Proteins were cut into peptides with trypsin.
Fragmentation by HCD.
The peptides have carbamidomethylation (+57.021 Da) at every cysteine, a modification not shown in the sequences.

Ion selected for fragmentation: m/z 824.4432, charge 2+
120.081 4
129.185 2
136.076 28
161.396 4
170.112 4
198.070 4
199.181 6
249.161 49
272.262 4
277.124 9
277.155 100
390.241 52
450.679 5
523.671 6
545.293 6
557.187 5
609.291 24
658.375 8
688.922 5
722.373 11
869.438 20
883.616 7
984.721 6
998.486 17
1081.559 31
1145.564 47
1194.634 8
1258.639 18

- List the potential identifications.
  - LYLIFEFLSM(+15.99)DLK 0.99

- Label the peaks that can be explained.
  120.081 imm(F), 136.076 imm(Y), 249.161 a2, 277.155 b2, 390.241 b3, 545.293 y5-CH4SO, 609.291 y5, 658.375 y6-CH4SO, 722.373 y6, 869.438 y7, 998.486 y8, 1081.559 y9-CH4SO, 1145.564 y9, 1194.634 y10-CH4SO, 1258.639 y10

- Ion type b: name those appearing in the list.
  b2 and b3.